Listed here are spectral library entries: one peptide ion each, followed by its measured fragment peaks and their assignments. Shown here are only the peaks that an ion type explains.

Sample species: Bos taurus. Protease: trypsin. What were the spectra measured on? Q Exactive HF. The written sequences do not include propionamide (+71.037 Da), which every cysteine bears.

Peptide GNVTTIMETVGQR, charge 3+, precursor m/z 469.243
102.055[23.9] imm. E
104.053[26.1] imm. M
155.045[19.1] b2-NH3
172.072[59.8] b2
175.119[30.9] y1
271.138[14.1] b3
360.198[100.0] y3
459.266[33.1] y4
560.312[54.5] y5
671.342[14.7] y6-H2O
689.354[51.2] y6
802.382[25.2] y7-H2O
820.400[34.3] y7
Assignment confidence: near certain

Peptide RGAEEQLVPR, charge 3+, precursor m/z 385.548
84.045[46.9] imm. E-H2O
86.097[100.0] imm. L/I
101.071[20.1] imm. Q
102.055[30.0] imm. E
112.087[6.7] imm. R-NH3
129.066[9.9] int(GA)
169.133[5.1] int(VP-CO)
175.119[48.9] y1
197.129[7.5] int(VP)
255.145[13.2] y2-NH3
272.172[59.8] y2
285.168[14.7] b3
371.240[35.1] y3
414.209[35.8] b4
484.325[27.0] y4
543.248[23.8] b5
595.358[8.9] y5-NH3
612.384[6.6] y5
671.311[17.6] b6
Assignment confidence: near certain

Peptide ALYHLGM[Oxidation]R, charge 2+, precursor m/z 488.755
86.097[100.0] imm. L/I
110.071[26.3] imm. H
136.076[40.2] imm. Y
157.133[41.8] a2
175.119[14.6] y1
185.128[18.7] b2
223.154[3.6] int(HL-CO)
251.150[8.7] int(HL)
273.135[5.7] int(YH-CO)
283.165[13.7] y5-CH4SO(2+)
301.129[11.0] int(YH)
315.162[27.1] y5(2+)
364.697[16.0] y6-CH4SO(2+)
379.175[19.6] y3
396.694[29.5] y6(2+)
421.237[4.0] y7-CH4SO(2+)
428.262[21.2] y4-CH4SO
453.234[6.1] y7(2+)
456.757[32.0] prec-CH4SO(2+)
485.251[8.8] b4
492.260[22.4] y4
629.318[13.2] y5
728.385[15.3] y6-CH4SO
792.380[11.0] y6
Assignment confidence: near certain